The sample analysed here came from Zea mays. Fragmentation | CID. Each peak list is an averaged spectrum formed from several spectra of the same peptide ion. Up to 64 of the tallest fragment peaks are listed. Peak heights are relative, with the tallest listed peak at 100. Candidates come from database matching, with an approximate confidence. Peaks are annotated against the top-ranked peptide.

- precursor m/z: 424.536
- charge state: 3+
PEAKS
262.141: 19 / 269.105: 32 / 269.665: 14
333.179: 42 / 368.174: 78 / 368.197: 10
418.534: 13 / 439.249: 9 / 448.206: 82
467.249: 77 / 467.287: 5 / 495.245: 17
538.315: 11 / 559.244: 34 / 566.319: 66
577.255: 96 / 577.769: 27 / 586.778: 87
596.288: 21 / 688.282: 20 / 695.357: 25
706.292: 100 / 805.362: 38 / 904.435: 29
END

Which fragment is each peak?
262.141 y2, 333.179 y3, 448.206 y4, 577.255 y5, 706.292 y6, 805.362 y7, 904.435 y8, 586.778 y10(2+), 368.174 b3, 467.249 b4, 566.319 b5, 695.357 b6, 559.244 y5-H2O, 688.282 y6-H2O, 577.769 y10-H2O(2+), 439.249 a4, 538.315 a5, 418.534 parent-H2O(3+), 269.105 int MH

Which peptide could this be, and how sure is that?
VMHVVEEDADK (0.99)

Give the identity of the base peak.
The identity of the m/z 706.292 peak is y6: the last 6 residues (EEDADK), charge 1+.

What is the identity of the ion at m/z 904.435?
The ion at m/z 904.435 is y8, corresponding to the last 8 residues (VVEEDADK), charge 1+.

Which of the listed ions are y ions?
y2, y3, y4, y5, y6, y7, y8 and y10.